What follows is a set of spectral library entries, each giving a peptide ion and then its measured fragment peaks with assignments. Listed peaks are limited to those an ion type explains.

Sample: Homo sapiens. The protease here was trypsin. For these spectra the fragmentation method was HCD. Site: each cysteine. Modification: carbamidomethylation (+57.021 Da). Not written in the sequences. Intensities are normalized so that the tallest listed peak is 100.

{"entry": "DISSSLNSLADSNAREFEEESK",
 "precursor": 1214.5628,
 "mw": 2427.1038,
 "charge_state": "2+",
 "msms": [[129.103, 28.3, "y1-H2O"], [147.114, 22.2, "y1"], [201.125, 62.5, "a2"], [229.120, 38.8, "b2"], [234.146, 69.7, "y2"], [363.191, 25.7, "y3"], [472.206, 32.9, "b5-H2O"], [492.233, 36.4, "y4"], [585.294, 19.7, "b6-H2O"], [1013.472, 18.7, "y18^2+"], [1100.511, 40.6, "y20^2+"], [1157.047, 31.8, "y21^2+"], [1205.569, 41.7, "prec-H2O^2+"], [1206.060, 100.0, "prec-NH3^2+"], [1325.606, 53.4, "y11"], [1440.633, 29.1, "y12"], [1511.667, 55.8, "y13"], [1624.756, 18.5, "y14"], [1625.767, 20.7, "y14 isotope"], [1711.794, 25.6, "y15"], [1825.830, 28.7, "y16"]]}
Chance of being right: 0.99

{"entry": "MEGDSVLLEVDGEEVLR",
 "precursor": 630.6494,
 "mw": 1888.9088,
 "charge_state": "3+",
 "msms": [[175.120, 14.6, "y1"], [187.109, 4.0, "SV internal"], [199.182, 4.7, "LL-CO internal"], [215.105, 5.1, "VD internal"], [215.141, 4.7, "LE-CO internal"], [227.178, 4.6, "LL internal"], [233.097, 4.7, "a2"], [243.136, 16.7, "LE internal"], [261.093, 7.1, "b2"], [288.205, 10.8, "y2"], [302.101, 7.3, "EGD internal"], [387.274, 13.2, "y3"], [433.143, 10.4, "b4"], [516.319, 23.1, "y4"], [601.231, 6.5, "b6-H2O"], [619.244, 13.5, "b6"], [645.363, 10.6, "y5"], [702.384, 75.6, "y6"], [714.312, 9.1, "b7-H2O"], [732.329, 23.2, "b7"], [799.404, 6.8, "y7-H2O"], [817.412, 100.0, "y7"], [827.403, 5.8, "b8-H2O"], [845.414, 7.7, "b8"], [898.471, 5.2, "y8-H2O"], [916.481, 44.5, "y8"], [956.446, 4.3, "b9-H2O"], [974.457, 7.4, "b9"], [1027.513, 8.7, "y9-H2O"], [1045.524, 30.2, "y9"], [1158.609, 8.2, "y10"]]}
Chance of being right: 0.99

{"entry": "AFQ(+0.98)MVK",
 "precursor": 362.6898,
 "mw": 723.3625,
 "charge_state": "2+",
 "msms": [[120.082, 100.0, "immonium F"], [129.103, 16.2, "y1-H2O"], [130.087, 13.4, "y1-NH3"], [147.113, 23.6, "y1"], [191.119, 62.7, "a2"], [219.114, 7.5, "b2"], [228.171, 3.6, "y2-H2O"], [233.097, 5.5, "Q(+0.98)M-CO internal"], [246.182, 16.4, "y2"], [249.124, 4.1, "FQ(+0.98)-CO internal"], [261.091, 11.6, "Q(+0.98)M internal"], [277.119, 8.7, "FQ(+0.98) internal"], [360.161, 2.0, "Q(+0.98)MV internal"], [377.223, 9.1, "y3"], [408.161, 5.3, "FQ(+0.98)M internal"], [488.256, 19.1, "y4-H2O"], [506.267, 20.0, "y4"], [653.337, 8.1, "y5"]]}
Chance of being right: 0.99